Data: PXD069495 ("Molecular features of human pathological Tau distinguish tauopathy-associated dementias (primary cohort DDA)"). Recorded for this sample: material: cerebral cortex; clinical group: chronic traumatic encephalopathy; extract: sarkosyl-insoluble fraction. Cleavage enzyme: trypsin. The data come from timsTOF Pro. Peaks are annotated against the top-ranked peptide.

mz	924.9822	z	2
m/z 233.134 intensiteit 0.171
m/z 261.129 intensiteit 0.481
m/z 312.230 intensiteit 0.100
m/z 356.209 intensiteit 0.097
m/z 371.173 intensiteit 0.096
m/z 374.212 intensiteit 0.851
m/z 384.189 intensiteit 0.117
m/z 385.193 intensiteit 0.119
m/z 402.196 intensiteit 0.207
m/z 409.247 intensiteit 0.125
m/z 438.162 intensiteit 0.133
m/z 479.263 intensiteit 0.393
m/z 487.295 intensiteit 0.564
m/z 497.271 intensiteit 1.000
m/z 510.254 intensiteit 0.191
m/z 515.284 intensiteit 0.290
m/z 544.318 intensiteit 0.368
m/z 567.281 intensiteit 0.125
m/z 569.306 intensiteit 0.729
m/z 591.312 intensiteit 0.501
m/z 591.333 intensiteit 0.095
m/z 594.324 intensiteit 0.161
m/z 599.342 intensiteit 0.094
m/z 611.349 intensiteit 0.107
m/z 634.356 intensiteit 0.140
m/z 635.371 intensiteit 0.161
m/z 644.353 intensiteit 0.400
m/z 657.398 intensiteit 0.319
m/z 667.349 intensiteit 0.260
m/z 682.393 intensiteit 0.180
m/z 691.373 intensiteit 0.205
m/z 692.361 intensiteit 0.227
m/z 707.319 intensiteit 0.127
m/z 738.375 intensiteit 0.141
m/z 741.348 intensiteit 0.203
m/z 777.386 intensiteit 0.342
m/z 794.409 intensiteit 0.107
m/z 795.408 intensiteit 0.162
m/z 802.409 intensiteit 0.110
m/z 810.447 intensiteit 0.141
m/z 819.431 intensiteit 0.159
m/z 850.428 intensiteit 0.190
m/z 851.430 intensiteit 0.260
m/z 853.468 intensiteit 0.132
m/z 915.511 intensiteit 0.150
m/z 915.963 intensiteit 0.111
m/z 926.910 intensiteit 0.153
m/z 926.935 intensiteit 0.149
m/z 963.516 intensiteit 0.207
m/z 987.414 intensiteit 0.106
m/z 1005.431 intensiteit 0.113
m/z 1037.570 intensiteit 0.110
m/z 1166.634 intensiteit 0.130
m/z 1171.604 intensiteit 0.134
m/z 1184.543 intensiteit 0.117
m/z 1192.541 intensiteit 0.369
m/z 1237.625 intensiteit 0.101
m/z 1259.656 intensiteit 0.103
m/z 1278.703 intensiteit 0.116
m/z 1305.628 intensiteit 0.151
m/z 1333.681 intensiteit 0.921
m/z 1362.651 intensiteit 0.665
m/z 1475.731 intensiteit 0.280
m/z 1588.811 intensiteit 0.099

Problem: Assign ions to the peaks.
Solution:
* 233.134 = a2
* 261.129 = b2
* 374.212 = b3
* 409.247 = y3
* 487.295 = b4
* 544.318 = b5
* 634.356 = y5
* 657.398 = b6
* 691.373 = y6
* 738.375 = y13++
* 802.409 = y7-NH3
* 819.431 = y7
* 915.963 = p-H2O++
* 1192.541 = y10
* 1305.628 = y11
* 1362.651 = y12
* 1475.731 = y13
* 1588.811 = y14

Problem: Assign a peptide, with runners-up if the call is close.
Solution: M(ox)ILIGIDEEQGPQVYK
Confidence: 99%

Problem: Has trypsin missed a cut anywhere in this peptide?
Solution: The peptide contains none.

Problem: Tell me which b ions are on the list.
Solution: b2, b3, b4, b5 and b6.